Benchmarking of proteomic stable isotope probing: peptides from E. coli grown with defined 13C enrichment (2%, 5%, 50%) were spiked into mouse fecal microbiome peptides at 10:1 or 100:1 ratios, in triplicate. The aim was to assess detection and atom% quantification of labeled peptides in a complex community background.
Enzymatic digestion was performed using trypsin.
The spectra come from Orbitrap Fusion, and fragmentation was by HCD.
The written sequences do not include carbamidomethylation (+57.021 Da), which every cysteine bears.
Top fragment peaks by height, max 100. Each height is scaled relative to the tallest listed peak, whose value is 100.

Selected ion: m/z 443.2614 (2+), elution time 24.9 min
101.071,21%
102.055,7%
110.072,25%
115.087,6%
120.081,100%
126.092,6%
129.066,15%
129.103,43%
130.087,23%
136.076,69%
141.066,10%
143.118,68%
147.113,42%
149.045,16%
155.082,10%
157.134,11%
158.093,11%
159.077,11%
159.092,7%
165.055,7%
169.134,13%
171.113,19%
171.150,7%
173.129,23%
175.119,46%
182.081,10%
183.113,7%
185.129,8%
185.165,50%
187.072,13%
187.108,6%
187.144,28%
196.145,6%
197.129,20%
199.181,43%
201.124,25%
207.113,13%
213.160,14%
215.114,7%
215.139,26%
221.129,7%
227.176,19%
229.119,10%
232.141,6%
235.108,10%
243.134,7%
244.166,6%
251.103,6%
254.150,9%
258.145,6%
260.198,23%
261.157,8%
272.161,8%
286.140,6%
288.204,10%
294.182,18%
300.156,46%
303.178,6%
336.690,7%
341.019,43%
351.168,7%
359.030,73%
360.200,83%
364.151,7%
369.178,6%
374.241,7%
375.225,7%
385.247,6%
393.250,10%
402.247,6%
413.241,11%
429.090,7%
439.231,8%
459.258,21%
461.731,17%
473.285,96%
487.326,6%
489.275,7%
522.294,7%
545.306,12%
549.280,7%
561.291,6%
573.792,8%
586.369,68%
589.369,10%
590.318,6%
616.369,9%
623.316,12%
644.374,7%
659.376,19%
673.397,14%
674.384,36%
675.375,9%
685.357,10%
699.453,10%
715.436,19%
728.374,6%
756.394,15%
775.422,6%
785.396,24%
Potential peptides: {"ADILIGAGR": "99%"}
Mods: none
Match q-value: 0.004
Precursor neutral mass: 884.508 Da
Matched peaks: y1 = 175.119 | y2 = 232.141 | y3 = 303.178 | y4 = 360.200 | y5 = 473.285 | y6 = 586.369 | y7 = 699.453 | b2 = 187.072 | b3 = 300.156 | b4 = 413.241 | y1-NH3 = 158.093 | y2-NH3 = 215.114 | a2 = 159.077 | a3 = 272.161 | a4 = 385.247